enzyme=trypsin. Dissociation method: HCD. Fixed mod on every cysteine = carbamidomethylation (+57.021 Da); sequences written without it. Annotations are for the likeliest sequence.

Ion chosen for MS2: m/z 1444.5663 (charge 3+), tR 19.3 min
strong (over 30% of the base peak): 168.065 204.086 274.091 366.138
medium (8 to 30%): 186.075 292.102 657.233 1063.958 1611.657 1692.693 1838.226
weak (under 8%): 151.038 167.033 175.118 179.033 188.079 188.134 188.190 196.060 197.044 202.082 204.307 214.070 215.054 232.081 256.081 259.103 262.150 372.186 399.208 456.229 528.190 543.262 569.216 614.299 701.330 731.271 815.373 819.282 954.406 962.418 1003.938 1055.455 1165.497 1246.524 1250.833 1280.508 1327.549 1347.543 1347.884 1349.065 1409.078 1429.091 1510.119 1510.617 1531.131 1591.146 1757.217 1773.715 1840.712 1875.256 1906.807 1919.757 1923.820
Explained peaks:
204.086: ox HexNAc
366.138: ox HexHexNAc
168.065: ox HexNAc-2H2O
274.091: ox NeuAc-H2O
657.233: ox HexHexNAcNeuAc
186.075: ox HexNAc-H2O
1063.958: Y1++
292.102: ox NeuAc
1165.497: Y2++
528.190: ox Hex2HexNAc
962.418: Y0++
202.082: b2
1246.524: Y3++
262.150: y2
815.373: y8
259.103: b3
1923.820: Y0
701.330: y7
175.118: y1
456.229: y4
1327.549: Y4++
399.208: y3
543.262: y5
614.299: y6
372.186: b4
Sequence: NSGLYTCQAN[Glycan:HexNAc5Hex5NeuAc2]NSASGHSR
Estimated probability: 90%
Formula: C167H267N35O96S; Mass error: -0.9 ppm; Matched intensity: 76%; Observed mass: 4330.677 Da; Order taken from the database: N1-S2, Y5-N10